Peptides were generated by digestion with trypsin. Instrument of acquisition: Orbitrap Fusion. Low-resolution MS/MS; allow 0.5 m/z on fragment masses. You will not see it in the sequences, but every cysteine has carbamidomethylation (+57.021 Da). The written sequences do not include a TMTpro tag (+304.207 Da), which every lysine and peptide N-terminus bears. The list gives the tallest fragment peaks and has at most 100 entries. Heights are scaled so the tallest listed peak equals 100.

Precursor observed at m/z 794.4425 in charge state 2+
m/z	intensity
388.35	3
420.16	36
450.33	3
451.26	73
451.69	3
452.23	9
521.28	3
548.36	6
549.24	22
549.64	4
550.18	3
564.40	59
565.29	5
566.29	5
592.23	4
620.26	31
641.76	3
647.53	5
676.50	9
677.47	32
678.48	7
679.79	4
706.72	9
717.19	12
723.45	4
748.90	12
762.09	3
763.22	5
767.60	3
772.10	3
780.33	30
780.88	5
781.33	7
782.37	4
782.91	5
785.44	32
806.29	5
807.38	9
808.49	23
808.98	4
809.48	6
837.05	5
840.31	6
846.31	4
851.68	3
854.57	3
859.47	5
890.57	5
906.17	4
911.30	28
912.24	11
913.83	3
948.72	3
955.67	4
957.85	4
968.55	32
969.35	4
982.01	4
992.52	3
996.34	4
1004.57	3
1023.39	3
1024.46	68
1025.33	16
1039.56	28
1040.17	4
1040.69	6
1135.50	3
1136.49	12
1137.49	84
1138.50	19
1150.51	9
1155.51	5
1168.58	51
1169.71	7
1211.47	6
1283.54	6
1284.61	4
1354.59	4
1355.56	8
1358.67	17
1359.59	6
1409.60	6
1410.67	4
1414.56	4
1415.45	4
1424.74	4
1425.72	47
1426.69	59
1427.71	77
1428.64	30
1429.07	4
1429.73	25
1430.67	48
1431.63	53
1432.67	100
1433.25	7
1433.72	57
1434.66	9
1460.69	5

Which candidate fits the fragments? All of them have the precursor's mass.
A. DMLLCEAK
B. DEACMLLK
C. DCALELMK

The answer is B.

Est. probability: 0.99
Peak annotations: 451.26 [y1 +K], 564.40 [y2 +L], 677.47 [y3 +L], 808.49 [y4 +M], 968.55 [y5 +C], 1039.56 [y6 +A], 1168.58 [y7 +E], 420.16 [b1 +D], 549.24 [b2 +E], 620.26 [b3 +A], 780.33 [b4 +C], 911.30 [b5 +M], 1024.46 [b6 +L], 1137.49 [b7 +L], 1150.51 [y7-H2O], 521.28 [a2], 592.23 [a3], 785.44 [precursor-H2O^2+], 565.29 [y2 iso1], 678.48 [y3 iso1], 912.24 [b5 iso1], 969.35 [y5 iso1], 1025.33 [b6 iso1], 1138.50 [b7 iso1], 1169.71 [y7 iso1]